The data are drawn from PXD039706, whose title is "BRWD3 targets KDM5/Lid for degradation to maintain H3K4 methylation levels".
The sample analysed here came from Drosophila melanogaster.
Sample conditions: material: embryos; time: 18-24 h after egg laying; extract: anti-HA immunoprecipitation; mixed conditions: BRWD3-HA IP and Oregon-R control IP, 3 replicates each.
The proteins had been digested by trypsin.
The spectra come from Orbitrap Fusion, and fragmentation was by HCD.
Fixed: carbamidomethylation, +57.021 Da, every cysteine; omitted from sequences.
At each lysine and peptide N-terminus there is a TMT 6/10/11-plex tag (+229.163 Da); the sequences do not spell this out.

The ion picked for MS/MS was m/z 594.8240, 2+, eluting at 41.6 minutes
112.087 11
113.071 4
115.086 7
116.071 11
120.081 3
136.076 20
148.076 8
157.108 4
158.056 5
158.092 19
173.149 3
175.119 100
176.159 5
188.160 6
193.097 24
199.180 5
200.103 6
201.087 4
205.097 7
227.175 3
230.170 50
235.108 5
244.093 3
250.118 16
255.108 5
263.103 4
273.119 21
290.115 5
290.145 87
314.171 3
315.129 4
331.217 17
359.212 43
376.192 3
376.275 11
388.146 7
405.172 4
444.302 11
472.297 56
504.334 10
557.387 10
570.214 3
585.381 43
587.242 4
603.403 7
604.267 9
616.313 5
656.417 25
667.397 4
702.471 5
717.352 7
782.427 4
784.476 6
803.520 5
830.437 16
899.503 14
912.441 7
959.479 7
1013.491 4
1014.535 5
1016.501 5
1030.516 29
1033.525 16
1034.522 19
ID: ELIAQN[Deamidated]DR (99%)
PTMs: deamidation on N6 | Molecular formula: C47[13C]4H86N13[15N]O18 | Calculated mass: 1187.6349 Da | Precursor error: -1.2 ppm | Intensity explained: 67% | Bond coverage: 7 of 7 | Observed mass: 1187.633 Da
Peaks accounted for: y1 (175.12) | y2 (290.15) | b2 (472.30) | whole tag (230.17) | b3 (585.38) | b1 (359.21) | b4 (656.42) | y2-NH3 (273.12) | y1-NH3 (158.09) | a1 (331.22) | y7 (830.44) | b6 (899.50) | a2 (444.30) | imm(R-NH3) (112.09) | a3 (557.39) | y5 (604.27) | y6 (717.35) | y3-NH3 (388.15) | b5 (784.48) | int(AQ) (200.10) | int(LI-CO) (199.18) | b7 (1014.54) | y1-H2O (157.11) | y3 (405.17) | int(AQN[Deamidated]) (315.13) | y5-NH3 (587.24) | int(LI) (227.18) | int(QN[Deamidated]) (244.09)